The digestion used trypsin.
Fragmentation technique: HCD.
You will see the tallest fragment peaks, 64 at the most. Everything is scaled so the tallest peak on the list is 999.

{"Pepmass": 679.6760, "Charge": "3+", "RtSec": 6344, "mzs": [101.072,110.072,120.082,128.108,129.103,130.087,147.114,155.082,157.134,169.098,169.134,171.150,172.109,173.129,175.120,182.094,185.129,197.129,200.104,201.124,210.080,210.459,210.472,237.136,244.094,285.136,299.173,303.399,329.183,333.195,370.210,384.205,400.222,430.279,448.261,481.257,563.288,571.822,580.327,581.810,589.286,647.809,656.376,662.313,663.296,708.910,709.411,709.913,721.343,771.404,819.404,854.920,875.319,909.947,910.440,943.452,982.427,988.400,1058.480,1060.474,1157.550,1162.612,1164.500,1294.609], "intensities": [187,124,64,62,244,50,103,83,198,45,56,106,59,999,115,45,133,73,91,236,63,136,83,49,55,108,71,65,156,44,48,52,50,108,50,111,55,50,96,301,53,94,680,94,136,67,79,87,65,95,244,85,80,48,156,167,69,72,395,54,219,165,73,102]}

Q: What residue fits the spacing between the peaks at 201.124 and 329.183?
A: A gap of 128.059 fits glutamine (Q), residue mass 128.059.

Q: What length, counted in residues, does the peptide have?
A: 19 residues long.

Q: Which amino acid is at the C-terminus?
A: Arginine (R).

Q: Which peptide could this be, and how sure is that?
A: SIQAPVFHVN[Deamidated]GDDPEALAR - 0.99

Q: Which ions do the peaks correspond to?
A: y1 = 175.12, y4 = 430.28, y6 = 656.38, y7 = 771.40, y9 = 943.45, y10 = 1058.48, y11 = 1157.55, y12 = 1294.61, y12^2+ = 647.81, y13^2+ = 721.34, y15^2+ = 819.40, y16^2+ = 854.92, b2 = 201.12, b3 = 329.18, b4 = 400.22, y17-H2O^2+ = 909.95, y17-NH3^2+ = 910.44, a2 = 173.13, int. AL-CO = 157.13, int. AP = 169.10, int. PV-CO = 169.13, int. QA-CO = 172.11, int. AL = 185.13, int. PV = 197.13, int. QA = 200.10, int. HV = 237.14, int. FH = 285.14, int. VFH = 384.21, int. PVFH = 481.26, int. PVFHV = 580.33, Q immonium = 101.07, H immonium = 110.07, F immonium = 120.08

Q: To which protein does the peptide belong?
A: Probable 2-oxoadipate dehydrogenase complex component E1 homolog (Oadh, Q9VA02), residues 389 to 407.